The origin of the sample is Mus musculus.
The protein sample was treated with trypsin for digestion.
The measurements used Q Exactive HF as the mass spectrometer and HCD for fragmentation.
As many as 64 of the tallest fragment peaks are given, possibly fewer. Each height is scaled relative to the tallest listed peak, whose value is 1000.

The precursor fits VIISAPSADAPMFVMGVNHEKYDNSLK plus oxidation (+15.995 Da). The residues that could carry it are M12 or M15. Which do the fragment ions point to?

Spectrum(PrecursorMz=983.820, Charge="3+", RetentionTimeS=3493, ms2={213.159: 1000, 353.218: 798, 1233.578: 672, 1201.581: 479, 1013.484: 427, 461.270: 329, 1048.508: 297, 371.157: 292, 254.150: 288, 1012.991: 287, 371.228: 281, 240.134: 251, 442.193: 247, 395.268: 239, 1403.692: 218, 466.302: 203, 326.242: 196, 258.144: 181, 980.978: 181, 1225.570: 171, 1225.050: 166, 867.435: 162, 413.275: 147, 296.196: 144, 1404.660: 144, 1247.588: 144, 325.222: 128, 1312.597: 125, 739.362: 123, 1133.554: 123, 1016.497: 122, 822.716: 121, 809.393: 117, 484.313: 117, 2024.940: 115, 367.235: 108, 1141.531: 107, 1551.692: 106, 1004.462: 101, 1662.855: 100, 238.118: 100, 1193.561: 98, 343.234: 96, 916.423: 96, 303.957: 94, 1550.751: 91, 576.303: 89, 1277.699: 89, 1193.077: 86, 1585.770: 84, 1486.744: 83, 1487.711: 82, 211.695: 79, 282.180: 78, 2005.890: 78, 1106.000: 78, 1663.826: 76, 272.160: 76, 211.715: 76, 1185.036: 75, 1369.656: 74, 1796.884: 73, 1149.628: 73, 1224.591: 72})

M15 is the modified position, so the peptide reads VIISAPSADAPMFVM[Oxidation]GVNHEKYDNSLK. With the modification on M15 there is a fit to y13 at 1550.751 and y15 at 1796.884; with it on M12 there is not.

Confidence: fairly high, 85%
Not ruled out: VIISAPSADAPM[Oxidation]FVMGVNHEKYDNSLK - very low, 15%
Ion assignments under the best match: 213.16 b2, 240.13 internal EK-18, 254.15 internal ISA-18, 258.14 internal EK, 272.16 internal ISA, 326.24 b3, 371.16 internal PSAD, 395.27 b4-18, 413.28 b4, 442.19 internal PSADA, 461.27 y4, 466.30 b5-18, 484.31 b5, 576.30 y5, 739.36 y6, 980.98 y17-64^2, 1004.46 y17-17^2, 1012.99 y17^2, 1016.50 y18-64^2, 1048.51 y18^2, 1106.00 y19^2, 1133.55 y9, 1141.53 y20^2, 1185.04 y21^2, 1201.58 y22-64^2, 1224.59 y22-18^2, 1225.05 y22-17^2, 1233.58 y22^2, 1247.59 y10, 1312.60 y24^2, 1403.69 y12, 1550.75 y13, 1585.77 b16-18, 1796.88 y15, 2024.94 y17